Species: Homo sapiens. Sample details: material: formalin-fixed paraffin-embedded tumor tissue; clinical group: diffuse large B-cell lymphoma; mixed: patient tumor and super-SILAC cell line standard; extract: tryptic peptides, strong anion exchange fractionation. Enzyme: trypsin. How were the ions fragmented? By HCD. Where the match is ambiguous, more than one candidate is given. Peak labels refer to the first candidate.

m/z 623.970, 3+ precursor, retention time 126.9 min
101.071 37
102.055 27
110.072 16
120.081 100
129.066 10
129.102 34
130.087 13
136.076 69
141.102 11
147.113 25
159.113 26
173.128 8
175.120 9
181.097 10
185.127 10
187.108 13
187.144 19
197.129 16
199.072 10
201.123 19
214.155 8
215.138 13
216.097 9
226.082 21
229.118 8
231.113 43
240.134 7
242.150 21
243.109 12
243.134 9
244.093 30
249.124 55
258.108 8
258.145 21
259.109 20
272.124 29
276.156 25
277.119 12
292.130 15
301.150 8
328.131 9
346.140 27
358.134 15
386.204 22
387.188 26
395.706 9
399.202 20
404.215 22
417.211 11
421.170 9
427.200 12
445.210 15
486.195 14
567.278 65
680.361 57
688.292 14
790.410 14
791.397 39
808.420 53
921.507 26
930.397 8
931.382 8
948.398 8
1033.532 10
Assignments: {"101.071": "immonium Q", "102.055": "a(1)", "120.081": "immonium F", "129.102": "y(1)-H2O", "130.087": "y(1)-NH3", "136.076": "immonium Y", "147.113": "y(1)", "159.113": "internal SV-CO", "187.108": "internal SV", "214.155": "internal QL-CO", "216.097": "internal NE-CO", "226.082": "internal NE-H2O", "242.150": "internal QL", "243.109": "internal NQ", "244.093": "internal NE", "249.124": "a(2)", "258.108": "internal QE", "258.145": "y(2)-H2O", "259.109": "b(2)-H2O", "276.156": "y(2)", "277.119": "b(2)", "292.130": "internal YQ", "301.150": "internal SVN", "346.140": "b(3)-H2O", "358.134": "internal NEN", "386.204": "y(3)-H2O", "387.188": "y(3)-NH3", "395.706": "y(6)-H2O 2+", "404.215": "y(3)", "421.170": "internal YQE", "445.210": "b(4)-H2O", "486.195": "internal NENQ", "567.278": "y(4)", "680.361": "y(5)", "688.292": "b(6)-H2O", "790.410": "y(6)-H2O", "791.397": "y(6)-NH3", "808.420": "y(6)", "921.507": "y(7)", "930.397": "b(8)-H2O", "931.382": "b(8)-NH3", "948.398": "b(8)"}
Rank 1: EFSVNENQLQLYQEK picked at isotope +1 - 80%; else EFSVNEN[Deamidated]QLQLYQEK - 5%
Protein: 1-phosphatidylinositol 4,5-bisphosphate phosphodiesterase gamma-2 (PLCG2, P16885)
Protein positions: 1234-1248
Precursor neutral mass: 1868.888 Da (M+1 peak)